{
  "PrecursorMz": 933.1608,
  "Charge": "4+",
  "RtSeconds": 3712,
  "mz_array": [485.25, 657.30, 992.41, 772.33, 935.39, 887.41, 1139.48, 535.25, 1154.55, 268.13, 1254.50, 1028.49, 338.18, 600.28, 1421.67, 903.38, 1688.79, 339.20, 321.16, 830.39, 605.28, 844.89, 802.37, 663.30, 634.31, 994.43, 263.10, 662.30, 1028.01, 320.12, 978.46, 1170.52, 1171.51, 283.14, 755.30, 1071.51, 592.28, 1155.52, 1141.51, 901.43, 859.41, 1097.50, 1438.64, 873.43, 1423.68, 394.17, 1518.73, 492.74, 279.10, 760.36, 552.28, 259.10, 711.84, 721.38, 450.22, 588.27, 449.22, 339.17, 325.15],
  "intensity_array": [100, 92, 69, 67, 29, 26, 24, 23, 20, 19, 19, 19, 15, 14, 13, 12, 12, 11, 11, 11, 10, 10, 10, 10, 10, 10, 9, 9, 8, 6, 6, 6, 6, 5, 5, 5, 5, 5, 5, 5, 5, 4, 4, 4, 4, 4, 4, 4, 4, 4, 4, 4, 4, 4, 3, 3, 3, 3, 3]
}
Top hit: GPQGHQGPAGPP[Oxidation]GPP[Oxidation]GPP[Oxidation]GP[Oxidation]PGVSGGGYDFGYDGDFYR (confidence 40%) or GPQGHQGPAGPP[Oxidation]GP[Oxidation]PGPP[Oxidation]GPP[Oxidation]GVSGGGYDFGYDGDFYR (confidence 30%) or anything else (confidence 30%)
Same sequence; the site is what is uncertain.
Explained peaks (first sequence):
y3: 485.25
y5: 657.30
y8: 992.41
y6: 772.33
y7: 935.39
b10: 887.41
y9: 1139.48
PP[Oxidation]GPP[Oxidation]G internal: 535.25
b13: 1154.55
GPP[Oxidation] internal: 268.13
y10: 1254.50
y2: 338.18
y4: 600.28
b16: 1421.67
b19: 1688.79
y2-NH3: 321.16
b9: 830.39
b6: 605.28
b19^2: 844.89
a7: 634.31
DF internal: 263.10
b7: 662.30
DFG internal: 320.12
b22^2: 978.46
b3: 283.14
y6-NH3: 755.30
b24^2: 1071.51
b20^2: 901.43
b12: 1097.50
b17: 1518.73
b11^2: 492.74
YD internal: 279.10
SGGG internal: 259.10
AGPP[Oxidation] internal: 339.17
GPP[Oxidation]G internal: 325.15

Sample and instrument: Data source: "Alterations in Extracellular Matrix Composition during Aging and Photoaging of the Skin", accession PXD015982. Origin (species): Homo sapiens. The sample: material: skin, inner arm (sun-protected); extract: insoluble ECM fraction (CNBr digest). The digest was prepared with trypsin. The instrument in this experiment was LTQ Orbitrap Velos.